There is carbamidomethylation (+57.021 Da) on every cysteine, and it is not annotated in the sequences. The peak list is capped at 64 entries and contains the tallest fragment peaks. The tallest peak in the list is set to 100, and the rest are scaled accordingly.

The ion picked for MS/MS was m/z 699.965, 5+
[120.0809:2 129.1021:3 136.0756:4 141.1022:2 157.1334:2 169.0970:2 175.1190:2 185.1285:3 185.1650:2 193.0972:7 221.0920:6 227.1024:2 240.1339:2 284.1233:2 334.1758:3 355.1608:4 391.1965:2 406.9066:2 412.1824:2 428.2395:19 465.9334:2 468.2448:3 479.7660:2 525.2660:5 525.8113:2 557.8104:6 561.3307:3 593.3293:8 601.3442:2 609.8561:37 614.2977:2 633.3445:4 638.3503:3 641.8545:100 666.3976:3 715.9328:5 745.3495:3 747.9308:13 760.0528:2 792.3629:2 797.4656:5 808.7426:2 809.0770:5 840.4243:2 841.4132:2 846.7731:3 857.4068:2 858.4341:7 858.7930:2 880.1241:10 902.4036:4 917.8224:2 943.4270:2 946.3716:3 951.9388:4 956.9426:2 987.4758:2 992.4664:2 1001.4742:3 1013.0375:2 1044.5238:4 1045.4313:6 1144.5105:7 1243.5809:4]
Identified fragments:
136.0756 immonium Y
141.1022 int(PA-28)
169.0970 int(PA)
175.1190 y1
193.0972 a2
221.0920 b2
227.1024 int(PE)
284.1233 int(GPE)
334.1758 b3
355.1608 int(PEQ)
391.1965 b4
412.1824 int(GPEQ)
428.2395 y12^3
465.9334 y13^3
468.2448 int(PEQL)
479.7660 y8^2
525.8113 y10-64^2
557.8104 y10^2
561.3307 y11-64^2
593.3293 y11^2
609.8561 y12-64^2
614.2977 int(PDCLK)
633.3445 y12-17^2
641.8545 y12^2
715.9328 y14-64^2
745.3495 b7
747.9308 y14^2
797.4656 y15^2
840.4243 b8-18
841.4132 b8-17
858.4341 b8
880.1241 y24^3
902.4036 b16^2
917.8224 y25^3
943.4270 b17-17^2
951.9388 b17^2
992.4664 b18-18^2
1001.4742 b18^2
1013.0375 y19^2
Best candidate: GYLGPEQLPDCLKGCDVVVIPAGVPRKPGM(ox)TR [90%]
Modified residues: oxidation on M30
Molecular formula: C152H251N43O45S3
Calculated mass: 3494.7836 Da
Share of listed intensity explained: 80%
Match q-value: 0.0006
Source protein: Malate dehydrogenase, mitochondrial (MDH2, P40926)
Measured neutral mass: 3494.789 Da

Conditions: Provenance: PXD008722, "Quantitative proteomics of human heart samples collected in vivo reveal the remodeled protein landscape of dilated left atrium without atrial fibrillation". This one is from Homo sapiens. Deep label-free proteomics of cardiac biopsies taken during mitral valve surgery from patients with mitral valve regurgitation and dilated left atrium but no atrial fibrillation, comparing right atrium, left atrium and left ventricle. These runs cover only right atrial biopsies from three individuals, each pre-fractionated into 12 high-pH fractions. Digested with trypsin. MS instrument: Q Exactive | fragmentation: HCD.